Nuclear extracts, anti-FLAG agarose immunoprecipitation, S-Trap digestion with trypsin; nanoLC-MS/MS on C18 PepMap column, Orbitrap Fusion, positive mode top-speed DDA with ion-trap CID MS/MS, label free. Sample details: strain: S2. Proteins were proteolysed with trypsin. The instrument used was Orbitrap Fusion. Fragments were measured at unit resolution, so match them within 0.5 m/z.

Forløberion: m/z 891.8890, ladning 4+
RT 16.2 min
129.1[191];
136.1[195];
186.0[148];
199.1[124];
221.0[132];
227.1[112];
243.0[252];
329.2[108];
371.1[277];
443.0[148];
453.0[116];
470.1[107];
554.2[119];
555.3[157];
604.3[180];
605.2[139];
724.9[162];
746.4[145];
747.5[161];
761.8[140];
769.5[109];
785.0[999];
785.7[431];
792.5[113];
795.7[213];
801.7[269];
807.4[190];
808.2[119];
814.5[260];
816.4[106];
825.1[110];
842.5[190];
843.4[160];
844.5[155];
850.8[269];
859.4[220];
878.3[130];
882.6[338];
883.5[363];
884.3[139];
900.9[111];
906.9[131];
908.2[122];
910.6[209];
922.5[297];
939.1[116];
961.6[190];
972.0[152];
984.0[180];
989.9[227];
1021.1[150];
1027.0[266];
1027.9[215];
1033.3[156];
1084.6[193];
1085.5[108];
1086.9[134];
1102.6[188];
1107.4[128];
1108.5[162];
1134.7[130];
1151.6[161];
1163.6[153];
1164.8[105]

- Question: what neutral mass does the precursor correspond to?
  In daltons, 3563.527, from (m/z − 1.00728) × 4.

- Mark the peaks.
  329.2  y3
443.0  y4
816.4  y14^2+
910.6  y16^2+
984.0  y17^2+
1084.6  y19^2+
1163.6  y21^2+
989.9  y26^3+
243.0  b2
371.1  b3
470.1  b4
1107.4  y10 or b9-H2O
1108.5  b9-NH3 or y29^3+
136.1  immonium Y

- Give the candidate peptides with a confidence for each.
  * NQQVQSYNYNSANSFGMHSYHPQGNHMNPGR (firm)

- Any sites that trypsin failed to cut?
  It has none.

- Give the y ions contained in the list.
  y3, y4, y14, y16, y17, y19, y21 and y26.

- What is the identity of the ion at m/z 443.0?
  The m/z 443.0 peak is y4, meaning the last 4 residues (NPGR), charge 1+.